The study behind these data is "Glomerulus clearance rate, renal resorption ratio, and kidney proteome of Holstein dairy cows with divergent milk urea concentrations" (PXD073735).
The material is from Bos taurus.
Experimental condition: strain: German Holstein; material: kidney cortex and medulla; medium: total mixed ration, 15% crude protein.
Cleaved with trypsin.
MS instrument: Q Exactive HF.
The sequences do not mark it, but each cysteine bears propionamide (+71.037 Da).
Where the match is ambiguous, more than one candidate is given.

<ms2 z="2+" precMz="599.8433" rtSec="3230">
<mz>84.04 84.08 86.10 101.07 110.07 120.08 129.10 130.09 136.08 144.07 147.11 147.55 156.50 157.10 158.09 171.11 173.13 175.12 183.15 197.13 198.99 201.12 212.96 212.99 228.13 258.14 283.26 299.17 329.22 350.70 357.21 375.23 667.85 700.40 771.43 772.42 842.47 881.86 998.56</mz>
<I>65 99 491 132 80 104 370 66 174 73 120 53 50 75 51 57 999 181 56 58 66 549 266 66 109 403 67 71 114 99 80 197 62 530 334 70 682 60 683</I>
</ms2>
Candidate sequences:
  TVGVAAPLDLSR	very strong, 99%
Mods: none
Calculated mass: 1197.6717 Da
Bonds covered: 7 of 11
Protein match: Filamin B (FLNB, E1BKX7)
Protein positions: 935-946
Species: Bos taurus
Stretches of unproven order: T1-V2, P7-D9, L10-S11
Peak annotations: 175.12 -> y1, 375.23 -> y3, 700.40 -> y6, 350.70 -> y6²⁺, 771.43 -> y7, 842.47 -> y8, 998.56 -> y10, 201.12 -> b2, 258.14 -> b3, 357.21 -> b4, 158.09 -> y1-NH3, 173.13 -> a2, 329.22 -> a4, 129.10 -> internal VG-CO, 157.10 -> internal VG, 171.11 -> internal VA, 228.13 -> internal GVA, 299.17 -> internal GVAA, 86.10 -> immonium L/I